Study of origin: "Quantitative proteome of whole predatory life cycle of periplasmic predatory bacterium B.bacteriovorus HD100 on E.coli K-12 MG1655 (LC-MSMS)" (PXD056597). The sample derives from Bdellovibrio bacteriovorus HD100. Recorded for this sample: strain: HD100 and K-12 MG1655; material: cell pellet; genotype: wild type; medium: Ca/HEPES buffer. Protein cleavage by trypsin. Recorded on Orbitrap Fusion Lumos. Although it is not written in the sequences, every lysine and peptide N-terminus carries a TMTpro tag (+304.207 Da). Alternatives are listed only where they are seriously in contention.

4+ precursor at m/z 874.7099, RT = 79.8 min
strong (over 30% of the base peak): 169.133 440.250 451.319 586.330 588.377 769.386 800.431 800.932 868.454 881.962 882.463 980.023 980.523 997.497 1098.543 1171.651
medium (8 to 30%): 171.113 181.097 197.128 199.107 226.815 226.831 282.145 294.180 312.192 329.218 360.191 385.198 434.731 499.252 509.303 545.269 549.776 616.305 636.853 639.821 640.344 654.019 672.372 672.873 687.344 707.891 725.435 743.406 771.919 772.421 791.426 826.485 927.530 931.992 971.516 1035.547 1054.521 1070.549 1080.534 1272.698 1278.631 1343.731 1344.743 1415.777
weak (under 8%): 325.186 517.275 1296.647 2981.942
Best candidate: GFMEVETPTLQPVYGGAAATPFTTHHK - high, 99%
PTMs: only the fixed ones; Molecular formula: C147[13C]14H245N35[15N]4O45S; Calculated monoisotopic mass: 3494.8154 Da; Mass error: -1.4 ppm; Share of listed intensity explained: 87%; Bond coverage: 21 of 26; Protein's organism: Bdellovibrio bacteriovorus; Precursor neutral mass: 3494.810 Da
Labelled peaks: int. PV-CO at 169.133; int. TP-CO at 171.113; int. TP-H2O at 181.097; int. PV at 197.128; int. TP at 199.107; int. PTL-H2O at 294.180; int. PTL at 312.192; int. QPV at 325.186; int. PVY at 360.191; int. PTLQ at 440.250; y1 at 451.319; b2 at 509.303; int. PVYGGA at 545.269; y7^2+ at 586.330; y2 at 588.377; y8^2+ at 636.853; b3 at 640.344; y9^2+ at 672.372; y9^2+ 13C at 672.873; y10^2+ at 707.891; y3 at 725.435; y11^2+ at 743.406; b4 at 769.386; y12^2+ at 771.919; y12^2+ 13C at 772.421; y13-H2O^2+ at 791.426; y13^2+ at 800.431; y13^2+ 13C at 800.932; y4 at 826.485; b5 at 868.454; y14^2+ at 881.962; y14^2+ 13C at 882.463; y5 at 927.530; y16-NH3^2+ at 971.516; y16^2+ at 980.023; y16^2+ 13C at 980.523; b6 at 997.497; y17-NH3^2+ at 1035.547; a7 at 1070.549; b7-H2O at 1080.534; b7 at 1098.543; y7 at 1171.651; y8 at 1272.698; b9-H2O at 1278.631; b9 at 1296.647; y9 at 1343.731; y9 13C at 1344.743